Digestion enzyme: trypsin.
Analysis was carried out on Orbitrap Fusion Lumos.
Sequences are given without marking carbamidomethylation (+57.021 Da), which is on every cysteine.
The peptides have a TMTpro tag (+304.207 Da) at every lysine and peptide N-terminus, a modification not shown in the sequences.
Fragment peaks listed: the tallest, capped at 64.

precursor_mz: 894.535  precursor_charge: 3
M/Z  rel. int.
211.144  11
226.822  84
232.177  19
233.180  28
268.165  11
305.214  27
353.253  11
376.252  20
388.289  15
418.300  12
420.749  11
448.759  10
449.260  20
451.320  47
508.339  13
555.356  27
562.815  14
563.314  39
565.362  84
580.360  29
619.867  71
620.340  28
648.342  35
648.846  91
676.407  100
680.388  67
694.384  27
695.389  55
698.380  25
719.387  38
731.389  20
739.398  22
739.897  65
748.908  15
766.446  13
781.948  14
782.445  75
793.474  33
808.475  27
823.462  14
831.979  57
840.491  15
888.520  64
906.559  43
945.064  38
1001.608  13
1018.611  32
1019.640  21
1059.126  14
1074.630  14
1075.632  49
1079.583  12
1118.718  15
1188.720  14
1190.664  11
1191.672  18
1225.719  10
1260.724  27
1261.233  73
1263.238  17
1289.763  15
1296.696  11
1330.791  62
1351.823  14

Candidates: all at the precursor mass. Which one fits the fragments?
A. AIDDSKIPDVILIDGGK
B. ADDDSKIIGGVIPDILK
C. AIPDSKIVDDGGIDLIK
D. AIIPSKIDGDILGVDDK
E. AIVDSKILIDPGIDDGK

Final answer: A, AIDDSKIPDVILIDGGK.

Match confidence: high
Assigned peaks:
m/z 211.14: int. IP
m/z 305.21: intact tag
m/z 376.25: b1
m/z 451.32: y1
m/z 508.34: y2
m/z 565.36: y3
m/z 619.87: b6++
m/z 676.41: b7++
m/z 680.39: y4
m/z 719.39: b4
m/z 782.45: b9++
m/z 793.47: y5
m/z 823.46: b10-NH3++
m/z 831.98: b10++
m/z 888.52: b11++
m/z 906.56: y6
m/z 945.06: b12++
m/z 1001.61: b13++
m/z 1019.64: y7
m/z 1059.13: b14++
m/z 1118.72: y8
m/z 1330.79: y10
m/z 1351.82: b7
Apparently also in the isolation window: LHIGDGLDNGVTIGPLIDEK (3+, m/z 895.51): b2 555.36, y2 580.36, y3 695.39, y4 808.48, b5 840.49, y6 1018.61, y7 1075.63, y8 1188.72, y9 1289.76